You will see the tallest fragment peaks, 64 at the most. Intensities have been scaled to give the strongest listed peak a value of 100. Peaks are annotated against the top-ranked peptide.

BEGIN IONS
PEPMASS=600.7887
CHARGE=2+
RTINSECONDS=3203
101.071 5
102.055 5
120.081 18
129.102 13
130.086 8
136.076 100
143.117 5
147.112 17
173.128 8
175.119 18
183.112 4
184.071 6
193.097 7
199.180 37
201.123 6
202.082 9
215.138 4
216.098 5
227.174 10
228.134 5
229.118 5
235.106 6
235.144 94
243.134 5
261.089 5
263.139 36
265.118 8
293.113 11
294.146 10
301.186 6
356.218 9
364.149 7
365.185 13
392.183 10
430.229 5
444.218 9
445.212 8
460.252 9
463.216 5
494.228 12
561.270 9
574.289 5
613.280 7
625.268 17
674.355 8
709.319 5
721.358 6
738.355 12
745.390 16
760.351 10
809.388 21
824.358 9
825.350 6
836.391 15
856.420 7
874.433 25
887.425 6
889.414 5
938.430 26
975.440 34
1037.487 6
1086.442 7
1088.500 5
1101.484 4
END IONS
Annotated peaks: 147.112 y1 | 294.146 y2 | 365.185 y3 | 494.228 y4 | 625.268 y5 | 738.355 y6 | 809.388 y7 | 938.430 y8 | 1101.484 y9 | 263.139 b2 | 392.183 b3 | 463.216 b4 | 836.391 b7 | 129.102 y1-H2O | 130.086 y1-NH3 | 301.186 y3-CH4SO | 430.229 y4-CH4SO | 561.270 y5-CH4SO | 674.355 y6-CH4SO | 745.390 y7-CH4SO | 874.433 y8-CH4SO | 445.212 b4-H2O | 889.414 b8-H2O | 235.144 a2 | 261.089 internal ME | 265.118 internal YE-CO | 293.113 internal YE | 364.149 internal YEA | 102.055 immonium E | 136.076 immonium Y
Call: VYEALMEAM(ox)K
ID confidence: high, 99%
Modifications: oxidation on M9
Molecular formula: C52H85N11O17S2
Monoisotopic mass: 1199.5566 Da
Mass error: +5.2 ppm
Backbone bonds with an ion: 9 of 9
Observed mass: 1199.563 Da

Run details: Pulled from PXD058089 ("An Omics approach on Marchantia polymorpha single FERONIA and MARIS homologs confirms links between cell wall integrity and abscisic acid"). The specimen is from Marchantia polymorpha. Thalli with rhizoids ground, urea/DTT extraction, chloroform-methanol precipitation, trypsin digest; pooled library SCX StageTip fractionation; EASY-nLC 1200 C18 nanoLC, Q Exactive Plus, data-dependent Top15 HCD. The sample: run type: fraction series; material: thallus with rhizoids; pooled conditions: Tak-1, Tak-2, Mpfer-1, Mpmri-1; extract: strong cation exchange fractionation; fraction: SCX fraction 5. Cleaved with trypsin. Instrument = Q Exactive Plus; fragmentation = HCD.